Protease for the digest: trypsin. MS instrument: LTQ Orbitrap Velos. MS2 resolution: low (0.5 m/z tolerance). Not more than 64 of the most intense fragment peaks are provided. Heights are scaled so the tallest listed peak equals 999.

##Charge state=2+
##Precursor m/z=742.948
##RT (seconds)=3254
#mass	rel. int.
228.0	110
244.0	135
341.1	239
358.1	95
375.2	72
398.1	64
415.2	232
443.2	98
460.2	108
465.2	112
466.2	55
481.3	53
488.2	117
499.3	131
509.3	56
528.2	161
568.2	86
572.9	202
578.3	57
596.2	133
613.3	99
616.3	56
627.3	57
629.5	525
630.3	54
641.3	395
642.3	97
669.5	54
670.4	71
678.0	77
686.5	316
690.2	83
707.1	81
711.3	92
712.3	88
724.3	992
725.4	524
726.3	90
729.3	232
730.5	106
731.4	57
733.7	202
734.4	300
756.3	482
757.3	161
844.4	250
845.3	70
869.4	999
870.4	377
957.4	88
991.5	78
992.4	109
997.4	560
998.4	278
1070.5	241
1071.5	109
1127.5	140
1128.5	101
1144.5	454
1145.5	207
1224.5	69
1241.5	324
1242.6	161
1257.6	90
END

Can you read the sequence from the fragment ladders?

For the precursor at m/z 742.948 in charge state 2+, the neutral mass is 1483.881 Da.

y series read C-terminus first; origin at water plus a proton (19.018):
y2 244.0: +225.0 = possibly K/Q + P
y3 358.1: +114.1 = N
y4 415.2: +57.1 = G
y5 528.2: +113.0 = L/I
y6 641.3: +113.1 = L/I
y7 756.3: +115.0 = D
y8 869.4: +113.1 = L/I
y9 997.4: +128.0 = K/Q
y10 1144.5: +147.1 = F
y11 1257.6: +113.1 = L/I
Remainder from the last y ion to MH+: 227.3 = possibly A + R, or K/Q + V, or L/I + N

b ladder as read from the N-terminus, with a proton (1.007) as the base:
b2 228.0: +227.0 = possibly A + R, or K/Q + V, or L/I + N
b3 341.1: +113.1 = L/I
b4 488.2: +147.1 = F
b5 616.3: +128.1 = K/Q
b6 729.3: +113.0 = L/I
b7 844.4: +115.1 = D
b8 957.4: +113.0 = L/I
b9 1070.5: +113.1 = L/I
b11 1241.5: +171.0 = possibly G + N
Delta mass, final b ion to full peptide (MH+ minus water): 225.4 = possibly K/Q + P

Combined: <227.0>LF(K/Q)LDLLGN<225.0>. These steps give only the mass of each gap. Mass does not tell L from I, so L stands for either.

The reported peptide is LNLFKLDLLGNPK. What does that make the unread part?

LN weighs 227.127, for the gap of 227.0.
PK weighs 225.148, for the gap of 225.0.
Total: 1483.876 Da calculated, 1483.881 Da from the precursor.

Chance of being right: 0.99
Marked peaks:
y8	869.4
y9	997.4
y11++	629.5
y7	756.3
y10	1144.5
y6	641.3
y8 isotope	870.4
b11	1241.5
y12++	686.5
y9 isotope	998.4
b7	844.4
b9	1070.5
b3	341.1
b6	729.3
y4	415.2
y10 isotope	1145.5
y10++	572.9
prec-H2O++	733.7
y5	528.2
b11 isotope	1242.6
y7 isotope	757.3
b10 or y10-NH3	1127.5
y2	244.0
y9++	499.3
b4	488.2
b2	228.0
b9 isotope	1071.5
a4	460.2
b6 isotope	730.5
y6 isotope	642.3
y3	358.1
b6-H2O	711.3
y11	1257.6
b8	957.4
b7 isotope	845.3
b11-NH3	1224.5
y4-NH3	398.1
b5	616.3